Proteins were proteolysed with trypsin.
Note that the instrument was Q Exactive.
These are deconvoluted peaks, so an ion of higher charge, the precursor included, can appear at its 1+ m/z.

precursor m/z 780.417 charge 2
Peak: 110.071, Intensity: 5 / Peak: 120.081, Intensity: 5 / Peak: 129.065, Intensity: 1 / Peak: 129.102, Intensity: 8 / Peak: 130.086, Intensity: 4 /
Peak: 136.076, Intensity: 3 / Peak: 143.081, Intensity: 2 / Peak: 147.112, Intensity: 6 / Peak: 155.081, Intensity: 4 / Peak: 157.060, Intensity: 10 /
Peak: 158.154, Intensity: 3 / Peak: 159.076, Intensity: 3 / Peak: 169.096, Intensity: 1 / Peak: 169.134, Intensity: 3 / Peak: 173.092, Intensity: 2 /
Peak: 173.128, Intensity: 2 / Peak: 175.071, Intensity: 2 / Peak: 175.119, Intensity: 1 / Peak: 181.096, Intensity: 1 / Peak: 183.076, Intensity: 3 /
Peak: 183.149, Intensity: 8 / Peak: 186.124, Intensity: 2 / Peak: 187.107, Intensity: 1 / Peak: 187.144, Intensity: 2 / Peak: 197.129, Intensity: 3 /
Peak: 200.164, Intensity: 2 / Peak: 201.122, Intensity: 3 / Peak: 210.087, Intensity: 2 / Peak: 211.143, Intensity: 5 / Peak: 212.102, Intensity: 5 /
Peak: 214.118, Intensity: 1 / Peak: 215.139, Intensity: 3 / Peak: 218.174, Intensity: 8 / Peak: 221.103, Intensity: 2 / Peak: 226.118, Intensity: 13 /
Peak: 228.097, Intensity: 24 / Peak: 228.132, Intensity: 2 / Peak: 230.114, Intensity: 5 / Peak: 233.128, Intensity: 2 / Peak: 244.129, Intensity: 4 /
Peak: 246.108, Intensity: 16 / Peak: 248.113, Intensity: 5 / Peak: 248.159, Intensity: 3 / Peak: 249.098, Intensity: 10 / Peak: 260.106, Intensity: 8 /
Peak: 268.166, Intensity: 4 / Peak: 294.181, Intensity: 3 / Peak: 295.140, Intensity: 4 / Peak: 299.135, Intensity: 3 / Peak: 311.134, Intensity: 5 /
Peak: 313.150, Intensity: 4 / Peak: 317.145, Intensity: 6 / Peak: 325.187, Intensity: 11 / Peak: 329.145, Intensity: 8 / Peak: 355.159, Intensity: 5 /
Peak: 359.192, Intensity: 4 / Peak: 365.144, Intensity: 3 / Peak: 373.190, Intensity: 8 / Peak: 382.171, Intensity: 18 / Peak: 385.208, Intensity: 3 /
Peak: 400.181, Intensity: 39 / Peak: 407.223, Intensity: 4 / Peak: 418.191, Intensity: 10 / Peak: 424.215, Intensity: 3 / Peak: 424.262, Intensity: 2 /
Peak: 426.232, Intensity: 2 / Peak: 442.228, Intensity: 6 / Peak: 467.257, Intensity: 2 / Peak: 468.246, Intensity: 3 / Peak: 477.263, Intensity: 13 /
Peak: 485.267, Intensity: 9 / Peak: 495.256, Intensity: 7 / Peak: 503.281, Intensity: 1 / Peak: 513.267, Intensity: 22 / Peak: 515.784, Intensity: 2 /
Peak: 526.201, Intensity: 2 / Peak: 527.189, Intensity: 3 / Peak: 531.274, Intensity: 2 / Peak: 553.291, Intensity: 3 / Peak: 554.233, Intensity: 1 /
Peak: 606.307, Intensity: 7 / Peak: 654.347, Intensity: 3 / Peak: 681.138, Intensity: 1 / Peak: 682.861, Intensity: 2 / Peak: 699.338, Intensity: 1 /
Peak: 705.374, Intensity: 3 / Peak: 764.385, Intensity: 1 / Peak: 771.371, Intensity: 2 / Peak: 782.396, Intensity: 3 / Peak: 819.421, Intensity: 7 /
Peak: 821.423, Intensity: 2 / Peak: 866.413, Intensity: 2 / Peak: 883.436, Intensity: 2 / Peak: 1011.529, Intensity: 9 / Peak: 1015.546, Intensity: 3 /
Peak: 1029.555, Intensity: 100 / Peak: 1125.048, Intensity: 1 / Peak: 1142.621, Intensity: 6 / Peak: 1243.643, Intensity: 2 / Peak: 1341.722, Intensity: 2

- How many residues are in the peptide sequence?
  The peptide is 15 residues long.

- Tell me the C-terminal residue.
  Lysine, i.e. K.

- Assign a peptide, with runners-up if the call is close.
  SSAATIPLNVETQTK (0.99)

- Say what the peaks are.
  129.102 = y1-H2O+, 130.086 = y1-NH3+, 143.081 = internal AA, 147.112 = y1+, 155.081 = internal AT-H2O, 157.060 = b2-H2O+, 159.076 = internal SA, 173.092 = internal AT, 175.071 = b2+, 183.149 = internal IP-CO, 186.124 = internal NV-CO, 187.144 = internal TI-CO, 197.129 = internal TI-H2O, 211.143 = internal IP, 212.102 = internal TQ-H2O, 214.118 = internal NV, 215.139 = internal TI, 226.118 = internal AAT-H2O, 228.097 = b3-H2O+, 228.132 = internal LN, 230.114 = internal TQ, 244.129 = internal AAT, 246.108 = b3+, 248.159 = y2+, 299.135 = b4-H2O+, 317.145 = b4+, 325.187 = internal PLN, 359.192 = y3-NH3+, 400.181 = b5-H2O+, 418.191 = b5+, 477.263 = y4+, 503.281 = a6+, 513.267 = b6-H2O+, 531.274 = b6+, 606.307 = y5+, 654.347 = internal PLNVET, 705.374 = y6+, 819.421 = y7+, 1029.555 = y9+

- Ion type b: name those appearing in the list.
  b2, b3, b4, b5 and b6.

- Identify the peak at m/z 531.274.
  Ion b6+ is the peak at m/z 531.274: the first 6 residues (SSAATI), charge 1+.

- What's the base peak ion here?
  The peak at m/z 1029.555 is y9+: the last 9 residues (PLNVETQTK), charge 1+.

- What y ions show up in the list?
  y1, y2, y4, y5, y6, y7 and y9.